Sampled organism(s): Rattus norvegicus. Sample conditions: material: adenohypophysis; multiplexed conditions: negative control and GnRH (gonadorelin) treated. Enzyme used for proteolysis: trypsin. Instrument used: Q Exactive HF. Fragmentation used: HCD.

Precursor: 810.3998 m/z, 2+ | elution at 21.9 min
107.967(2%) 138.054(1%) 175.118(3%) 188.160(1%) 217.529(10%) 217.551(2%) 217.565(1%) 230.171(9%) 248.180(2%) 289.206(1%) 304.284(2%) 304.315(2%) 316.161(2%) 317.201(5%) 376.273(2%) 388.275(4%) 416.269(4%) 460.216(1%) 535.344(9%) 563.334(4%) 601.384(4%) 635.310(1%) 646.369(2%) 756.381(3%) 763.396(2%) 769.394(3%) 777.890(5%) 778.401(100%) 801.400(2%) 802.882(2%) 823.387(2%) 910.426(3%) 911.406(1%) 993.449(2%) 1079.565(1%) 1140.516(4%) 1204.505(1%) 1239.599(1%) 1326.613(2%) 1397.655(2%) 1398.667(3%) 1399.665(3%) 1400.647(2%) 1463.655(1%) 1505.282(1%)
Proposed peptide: [TMT6plex]-SVFM[Oxidation]SSTSASGTGR [0.99]
PTMs: a TMT 6/10/11-plex tag on the N-terminus and oxidation on M4
Theoretical neutral mass: 1618.7824 Da
Precursor error: +1.6 ppm
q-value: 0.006
Neutral mass: 1618.785 Da
Ion assignments: 175.118 = y1 | 635.310 = y7 | 823.387 = y9 | 910.426 = y10 | 317.201 = b1 | 416.269 = b2 | 563.334 = b3 | 316.161 = y3-NH3 | 460.216 = y5-NH3 | 1239.599 = y13-CH4SO | 289.206 = a1 | 388.275 = a2 | 535.344 = a3 | 778.401 = precursor-CH4SO^2+ | 230.171 = whole tag